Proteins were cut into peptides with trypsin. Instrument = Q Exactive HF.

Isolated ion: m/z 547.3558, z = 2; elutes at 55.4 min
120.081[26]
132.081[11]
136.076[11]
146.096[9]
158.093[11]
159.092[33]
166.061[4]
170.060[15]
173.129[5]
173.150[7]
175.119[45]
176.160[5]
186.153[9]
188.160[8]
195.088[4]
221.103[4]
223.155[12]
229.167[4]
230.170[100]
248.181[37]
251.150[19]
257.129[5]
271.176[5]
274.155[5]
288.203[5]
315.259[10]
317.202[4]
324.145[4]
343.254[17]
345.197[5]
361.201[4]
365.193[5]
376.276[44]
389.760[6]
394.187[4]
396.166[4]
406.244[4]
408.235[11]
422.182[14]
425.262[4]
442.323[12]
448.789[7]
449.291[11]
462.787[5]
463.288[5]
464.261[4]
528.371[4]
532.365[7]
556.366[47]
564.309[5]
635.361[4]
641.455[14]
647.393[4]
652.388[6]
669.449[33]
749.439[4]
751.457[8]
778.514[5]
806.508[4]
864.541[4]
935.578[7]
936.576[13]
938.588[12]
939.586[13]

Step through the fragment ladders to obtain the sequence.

The neutral mass calculated from the precursor m/z 547.3558 and charge 2+ is 1092.697 Da.

y ladder, read from the C-terminal end, beginning with water plus a proton (19.018):
y1 175.119: +156.101 = R
y2 288.203: +113.084 = L/I
y3 425.262: +137.059 = H
y5 652.388: +227.126 = a gap that fits A + R, or L/I + N, or Q + V (order open)
y6 751.457: +99.069 = V
Remainder from the last y ion to MH+: 342.25 = L/I with the terminal +229.16

The b series goes from the N-terminus, and its starting value is a proton (1.007):
b1 343.254: +342.247 = L/I with the terminal +229.16
b2 442.323: +99.069 = V
b3 556.366: +114.043 = N
b4 669.449: +113.083 = L/I
b5 806.508: +137.059 = H
Delta mass, final b ion to full peptide (MH+ minus water): 269.19 = a gap that fits L/I + R (order open)

We match the spectrum to (tmt)-LVNLHLR, calculated mass 1092.697 Da. These steps cannot tell L from I.

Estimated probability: 0.99
Marked peaks: 175.119 y1; 288.203 y2; 425.262 y3; 652.388 y5; 751.457 y6; 343.254 b1; 442.323 b2; 556.366 b3; 669.449 b4; 806.508 b5; 158.093 y1-17; 271.176 y2-17; 408.235 y3-17; 635.361 y5-17; 315.259 a1; 528.371 a3; 641.455 a4; 778.514 a5; 365.193 internal NLH; 464.261 internal VNLH; 230.170 whole tag